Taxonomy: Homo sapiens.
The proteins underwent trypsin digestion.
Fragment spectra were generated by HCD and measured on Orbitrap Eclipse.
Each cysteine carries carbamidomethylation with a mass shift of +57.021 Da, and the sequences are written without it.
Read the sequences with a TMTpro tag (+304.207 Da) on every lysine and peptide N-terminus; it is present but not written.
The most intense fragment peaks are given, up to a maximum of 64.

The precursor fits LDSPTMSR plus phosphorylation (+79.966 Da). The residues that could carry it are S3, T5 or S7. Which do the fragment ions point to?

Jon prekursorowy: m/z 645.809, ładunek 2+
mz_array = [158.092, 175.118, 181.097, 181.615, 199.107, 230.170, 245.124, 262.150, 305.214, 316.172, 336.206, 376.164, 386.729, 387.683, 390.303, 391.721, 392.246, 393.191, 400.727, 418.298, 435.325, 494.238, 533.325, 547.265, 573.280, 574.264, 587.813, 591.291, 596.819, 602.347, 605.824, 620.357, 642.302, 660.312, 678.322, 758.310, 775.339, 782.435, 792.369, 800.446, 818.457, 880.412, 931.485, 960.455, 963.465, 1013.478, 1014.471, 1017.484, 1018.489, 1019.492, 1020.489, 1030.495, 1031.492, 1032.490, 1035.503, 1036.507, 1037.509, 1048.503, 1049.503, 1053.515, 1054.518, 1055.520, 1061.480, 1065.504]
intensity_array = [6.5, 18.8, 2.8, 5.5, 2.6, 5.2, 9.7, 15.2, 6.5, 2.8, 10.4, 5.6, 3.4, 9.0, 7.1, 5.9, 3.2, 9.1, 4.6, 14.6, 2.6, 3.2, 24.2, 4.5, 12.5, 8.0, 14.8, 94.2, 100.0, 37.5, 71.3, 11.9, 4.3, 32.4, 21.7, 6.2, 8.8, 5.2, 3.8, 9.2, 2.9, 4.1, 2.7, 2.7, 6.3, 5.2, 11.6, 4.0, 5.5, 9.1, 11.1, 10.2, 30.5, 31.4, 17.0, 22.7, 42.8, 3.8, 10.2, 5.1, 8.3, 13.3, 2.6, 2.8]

Modification site S3, peptide LDS[+79.9663]PTMSR. Putting the modification on S3 matches y4 at 494.238 and y5 at 591.291; putting it on T5 does not. y2 at 262.150, y3 at 393.191 and y5 at 591.291 can be matched with the modification on S3, but not with it on S7.

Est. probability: 99%
Identified fragments:
- 596.819: precursor-H3PO4++
- 591.291: y5
- 602.347: b3-H3PO4
- 660.312: y6-H3PO4
- 533.325: b2
- 175.118: y1
- 262.150: y2
- 418.298: b1
- 573.280: y5-H2O
- 245.124: y2-NH3
- 800.446: b5-H3PO4
- 393.191: y3
- 775.339: y7-H3PO4
- 574.264: y5-NH3
- 390.303: a1
- 158.092: y1-NH3
- 305.214: cleaved tag
- 376.164: y3-NH3
- 880.412: b5-H2O
- 494.238: y4
- 181.097: int(PT-H2O)
- 931.485: b6-H3PO4
- 199.107: int(PT)